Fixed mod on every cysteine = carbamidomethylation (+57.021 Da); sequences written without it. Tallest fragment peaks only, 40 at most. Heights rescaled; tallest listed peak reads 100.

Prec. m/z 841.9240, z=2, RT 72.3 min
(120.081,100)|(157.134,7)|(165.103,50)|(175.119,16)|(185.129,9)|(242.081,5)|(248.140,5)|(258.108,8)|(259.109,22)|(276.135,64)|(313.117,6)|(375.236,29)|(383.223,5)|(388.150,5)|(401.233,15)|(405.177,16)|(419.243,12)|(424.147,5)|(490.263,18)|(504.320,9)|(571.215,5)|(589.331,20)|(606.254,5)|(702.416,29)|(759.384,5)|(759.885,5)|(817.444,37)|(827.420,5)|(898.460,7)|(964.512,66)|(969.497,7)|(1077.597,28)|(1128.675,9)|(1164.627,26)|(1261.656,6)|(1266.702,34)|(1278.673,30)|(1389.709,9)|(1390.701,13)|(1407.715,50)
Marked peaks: 175.119 [y1] | 375.236 [y3] | 490.263 [y4] | 589.331 [y5] | 702.416 [y6] | 817.444 [y7] | 964.512 [y8] | 1077.597 [y9] | 1164.627 [y10] | 1278.673 [y11] | 1407.715 [y12] | 276.135 [b2] | 405.177 [b3] | 606.254 [b5] | 1261.656 [y11-NH3] | 1389.709 [y12-H2O] | 1390.701 [y12-NH3] | 759.384 [y13-H2O²⁺] | 259.109 [b2-NH3] | 388.150 [b3-NH3] | 248.140 [a2] | 258.108 [internal-QE] | 120.081 [imm. F] | 759.885 [y13-H2O²⁺ iso1]
Proposed sequence: FQENSLFDIVDSIR [very strong]
Modifications: none; Bond coverage: 11 of 13; Protein match: Signal peptide peptidase SppA (sppA, A0A6L9JET4); Measured neutral mass: 1681.833 Da; Order not fixed by the main ion series: F1-Q2, S12-I13

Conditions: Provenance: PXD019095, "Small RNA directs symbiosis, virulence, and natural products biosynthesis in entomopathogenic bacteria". The sample was taken from Photorhabdus laumondii. Digestion was done with trypsin. MS instrument: Q Exactive.